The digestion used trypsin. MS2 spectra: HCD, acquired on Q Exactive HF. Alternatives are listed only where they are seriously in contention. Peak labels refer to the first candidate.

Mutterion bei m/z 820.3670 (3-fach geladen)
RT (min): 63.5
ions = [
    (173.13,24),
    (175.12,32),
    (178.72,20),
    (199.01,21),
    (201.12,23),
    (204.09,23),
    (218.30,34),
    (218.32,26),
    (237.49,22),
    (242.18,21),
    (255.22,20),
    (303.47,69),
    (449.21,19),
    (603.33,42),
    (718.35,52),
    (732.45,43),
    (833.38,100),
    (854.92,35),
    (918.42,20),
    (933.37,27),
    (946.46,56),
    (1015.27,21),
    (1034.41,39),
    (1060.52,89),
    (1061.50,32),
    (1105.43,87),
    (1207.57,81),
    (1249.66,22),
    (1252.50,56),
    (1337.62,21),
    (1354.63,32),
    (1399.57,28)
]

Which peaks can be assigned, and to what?
175.12 y1 | 603.33 y4 | 718.35 y5 | 833.38 y6 | 946.46 y7 | 1060.52 y8 | 1207.57 y9 | 1354.63 y10 | 933.37 b8 | 1034.41 b9 | 1105.43 b10 | 1252.50 b11 | 1399.57 b12 | 1337.62 y10-NH3

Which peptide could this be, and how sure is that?
ERDTDNSDTAFFNLDDWLER
Estimated confidence: 99%
Not ruled out: none found

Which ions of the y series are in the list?
y1, y4, y5, y6, y7, y8, y9 and y10.